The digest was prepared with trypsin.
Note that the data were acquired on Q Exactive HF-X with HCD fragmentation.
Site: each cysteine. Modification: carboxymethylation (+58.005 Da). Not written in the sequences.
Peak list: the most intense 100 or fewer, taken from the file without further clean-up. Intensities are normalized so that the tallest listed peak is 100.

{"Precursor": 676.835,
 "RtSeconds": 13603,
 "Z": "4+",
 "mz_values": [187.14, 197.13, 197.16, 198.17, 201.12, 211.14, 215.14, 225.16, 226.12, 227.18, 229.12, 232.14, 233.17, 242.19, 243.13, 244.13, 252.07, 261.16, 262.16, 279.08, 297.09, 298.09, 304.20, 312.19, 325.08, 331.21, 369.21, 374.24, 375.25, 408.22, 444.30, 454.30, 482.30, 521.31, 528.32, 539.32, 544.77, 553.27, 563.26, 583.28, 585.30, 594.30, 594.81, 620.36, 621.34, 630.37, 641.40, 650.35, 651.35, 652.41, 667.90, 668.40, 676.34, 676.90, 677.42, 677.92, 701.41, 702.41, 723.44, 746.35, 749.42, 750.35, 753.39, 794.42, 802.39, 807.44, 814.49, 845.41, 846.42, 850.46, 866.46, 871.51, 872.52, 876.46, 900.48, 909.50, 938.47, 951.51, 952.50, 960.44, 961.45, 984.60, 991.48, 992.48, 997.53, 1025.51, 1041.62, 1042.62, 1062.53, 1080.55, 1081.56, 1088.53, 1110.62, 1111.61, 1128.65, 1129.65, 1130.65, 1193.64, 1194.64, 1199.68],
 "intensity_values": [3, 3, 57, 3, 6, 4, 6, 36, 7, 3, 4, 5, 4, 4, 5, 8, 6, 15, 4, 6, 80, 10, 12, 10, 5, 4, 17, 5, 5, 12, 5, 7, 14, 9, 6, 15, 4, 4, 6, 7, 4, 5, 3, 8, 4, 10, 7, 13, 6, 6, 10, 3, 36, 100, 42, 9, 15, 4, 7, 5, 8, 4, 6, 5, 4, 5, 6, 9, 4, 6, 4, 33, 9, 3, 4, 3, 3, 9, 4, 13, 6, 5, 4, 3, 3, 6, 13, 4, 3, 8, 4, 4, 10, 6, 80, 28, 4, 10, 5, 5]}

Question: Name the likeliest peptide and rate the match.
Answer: CYPDRVDYVDKVLETTVEIFNK, probability 0.99

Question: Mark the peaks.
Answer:
- 297.09: a2
- 261.16: y2
- 650.35: y5
- 408.22: y3
- 298.09: a2 iso1
- 1193.64: y10
- 521.31: y4
- 951.51: y8
- 244.13: y2-17
- 749.42: y6
- 1080.55: y9
- 583.28: internal-PDRVD
- 850.46: y7
- 651.35: y5 iso1
- 746.35: internal-PDRVDY
- 325.08: b2
- 1194.64: y10 iso1
- 262.16: y2 iso1
- 1081.56: y9 iso1
- 997.53: y17-18(2+)
- 1062.53: y9-18

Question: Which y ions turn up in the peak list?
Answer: y2, y3, y4, y5, y6, y7, y8, y9 and y10.